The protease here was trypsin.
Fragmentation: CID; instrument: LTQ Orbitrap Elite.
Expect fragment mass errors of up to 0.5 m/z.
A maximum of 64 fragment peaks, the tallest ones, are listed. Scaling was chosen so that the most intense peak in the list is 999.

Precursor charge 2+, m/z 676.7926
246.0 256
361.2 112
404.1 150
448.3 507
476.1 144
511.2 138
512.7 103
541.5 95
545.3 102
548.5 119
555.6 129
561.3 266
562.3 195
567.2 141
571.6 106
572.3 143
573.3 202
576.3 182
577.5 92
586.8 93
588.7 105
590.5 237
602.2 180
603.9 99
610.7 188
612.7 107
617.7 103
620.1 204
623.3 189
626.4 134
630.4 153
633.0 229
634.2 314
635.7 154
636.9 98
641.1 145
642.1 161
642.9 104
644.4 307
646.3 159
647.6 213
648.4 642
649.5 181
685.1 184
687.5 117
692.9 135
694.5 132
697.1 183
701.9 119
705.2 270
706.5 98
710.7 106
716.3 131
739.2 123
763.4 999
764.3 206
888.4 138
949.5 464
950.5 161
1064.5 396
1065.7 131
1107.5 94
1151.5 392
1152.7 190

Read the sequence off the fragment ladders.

Neutral precursor mass: 1351.571 Da, from m/z 676.7926 at charge 2+.

y-ion ladder, read starting at the C-terminus, from H2O plus a proton (19.018):
y 361.2: +342.2 = tentatively R + W, order unknown
y 448.3: +87.1 = S
y 561.3: +113.0 = L/I
y 648.4: +87.1 = S
y 763.4: +115.0 = D
y 949.5: +186.1 = W
y 1064.5: +115.0 = D
y 1151.5: +87.0 = S
Gap between the last y ion and the whole peptide (MH+): 201.1 = tentatively N + S, order unknown

b ladder, starting at 1.007 for a proton, read from the N-terminus:
b 404.1: +403.1 = a stretch of undetermined residues
b 1107.5: +703.4 = a stretch of undetermined residues
Last b ion to whole peptide (MH+, less water): 227.1 = tentatively A + R, or K/Q + V, or L/I + N, order unknown

The complement of y 361.2 lies 115.1 from b 1107.5: D

Combined: {201.1}SDWDSLSD{227.1}. These steps give only the mass of each gap. L is written for L/I.

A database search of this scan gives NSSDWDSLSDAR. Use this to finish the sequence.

NS accounts for the 201.1 gap (calc. 201.075).
AR accounts for the 227.1 gap (calc. 227.138).
Its calculated mass is 1351.564 Da, and the precursor gives 1351.571.

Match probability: 0.99
Identified fragments: 763.4 is y7, 648.4 is y6, 448.3 is y4, 949.5 is y8, 1064.5 is y9, 1151.5 is y10, 561.3 is y5, 764.3 is y7 isotope, 620.1 is y11^2, 573.3 is b5-NH3, 576.3 is y10^2, 649.5 is y6 isotope, 950.5 is y8 isotope, 630.4 is y6-H2O, 404.1 is b4, 572.3 is b5-H2O, 888.4 is b8-NH3, 1065.7 is y9 isotope, 361.2 is y3, 1107.5 is b10